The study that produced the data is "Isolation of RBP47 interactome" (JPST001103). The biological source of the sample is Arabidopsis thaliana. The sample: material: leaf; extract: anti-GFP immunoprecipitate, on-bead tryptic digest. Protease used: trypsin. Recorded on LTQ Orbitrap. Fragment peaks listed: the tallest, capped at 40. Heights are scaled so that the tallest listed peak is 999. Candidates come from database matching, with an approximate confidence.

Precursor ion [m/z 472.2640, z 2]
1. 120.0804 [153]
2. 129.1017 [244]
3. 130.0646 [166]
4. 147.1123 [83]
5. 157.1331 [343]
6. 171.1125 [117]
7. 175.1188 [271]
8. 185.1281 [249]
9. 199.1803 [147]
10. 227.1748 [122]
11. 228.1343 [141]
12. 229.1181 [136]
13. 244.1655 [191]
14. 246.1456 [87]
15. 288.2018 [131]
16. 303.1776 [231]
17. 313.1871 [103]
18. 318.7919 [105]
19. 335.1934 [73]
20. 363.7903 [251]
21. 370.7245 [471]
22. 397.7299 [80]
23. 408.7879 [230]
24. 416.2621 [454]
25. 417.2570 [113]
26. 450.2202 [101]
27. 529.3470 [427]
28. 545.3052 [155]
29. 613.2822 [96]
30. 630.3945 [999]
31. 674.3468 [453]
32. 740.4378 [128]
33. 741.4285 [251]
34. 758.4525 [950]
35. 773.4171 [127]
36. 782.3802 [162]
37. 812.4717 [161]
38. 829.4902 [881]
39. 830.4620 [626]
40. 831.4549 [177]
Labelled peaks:
m/z 175.1188: y1 +R
m/z 288.2018: y2 +L
m/z 545.3052: y4 +QE
m/z 674.3468: y5 +E
m/z 773.4171: y6 +V
m/z 171.1125: b2 +LG
Hits:
- LGVEQELR - high
Mods: none | Molecular formula: C40H70N12O14 | Bond coverage: 5 of 7 | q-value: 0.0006 | Order taken from the database: L1-G2, Q5-E6
Likely co-fragmented peptide: IAQTLLQR [z=2] - b2 185.1281, y2 303.1776, b3 313.1871, y3 416.2621, y4 529.3470, y5 630.3945, y6 758.4525, y7 829.4902